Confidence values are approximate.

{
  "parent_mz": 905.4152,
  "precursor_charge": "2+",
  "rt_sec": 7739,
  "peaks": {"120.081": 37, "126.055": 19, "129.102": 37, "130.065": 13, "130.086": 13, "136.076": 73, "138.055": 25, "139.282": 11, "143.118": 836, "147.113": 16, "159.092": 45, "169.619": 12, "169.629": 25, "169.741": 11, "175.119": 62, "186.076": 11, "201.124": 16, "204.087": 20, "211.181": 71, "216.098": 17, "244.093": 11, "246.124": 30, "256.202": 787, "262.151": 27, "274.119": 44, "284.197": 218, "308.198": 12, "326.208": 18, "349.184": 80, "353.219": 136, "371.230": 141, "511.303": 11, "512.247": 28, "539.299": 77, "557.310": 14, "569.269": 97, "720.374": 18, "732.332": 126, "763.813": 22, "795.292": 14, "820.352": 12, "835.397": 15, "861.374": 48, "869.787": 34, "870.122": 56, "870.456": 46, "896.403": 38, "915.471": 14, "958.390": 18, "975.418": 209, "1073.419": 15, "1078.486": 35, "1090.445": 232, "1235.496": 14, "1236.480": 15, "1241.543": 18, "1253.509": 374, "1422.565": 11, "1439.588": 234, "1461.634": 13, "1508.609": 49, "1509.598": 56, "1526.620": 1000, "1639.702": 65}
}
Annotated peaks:
175.119 → y1 +R
262.151 → y2 +S
349.184 → y3 +S
512.247 → y4 +Y
569.269 → y5 +G
732.332 → y6 +Y
861.374 → y7 +E
975.418 → y8 +N
1090.445 → y9 +D
1253.509 → y10 +Y
1439.588 → y11 +W
1526.620 → y12 +S
763.813 → y12²⁺
1639.702 → y13 +I
820.352 → y13²⁺
284.197 → b2 +(+57.02)-LI
371.230 → b3 +S
557.310 → b4 +W
720.374 → b5 +Y
835.397 → b6 +D
1078.486 → b8 +NE
1241.543 → b9 +Y
1461.634 → b11 +GY
958.390 → y8-NH3
1073.419 → y9-NH3
1235.496 → y10-H2O
1236.480 → y10-NH3
1422.565 → y11-NH3
1508.609 → y12-H2O
1509.598 → y12-NH3
353.219 → b3-H2O
539.299 → b4-H2O
143.118 → a1
256.202 → a2
896.403 → p-H2O²⁺
201.124 → int IS
216.098 → int NE-CO
244.093 → int NE
246.124 → int SW-CO
274.119 → int SW
136.076 → imm Y
159.092 → imm W
First choice: (+57.02)-LISWYDNEYGYSSR (60%) / something else (40%)

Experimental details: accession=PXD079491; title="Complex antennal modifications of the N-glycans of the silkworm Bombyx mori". Taxon: Bombyx mori. Conditions of this sample: extract: HILIC glycopeptide enrichment, trypsin in-solution digest. Protease: trypsin. Which instrument and fragmentation? Q Exactive HF and HCD.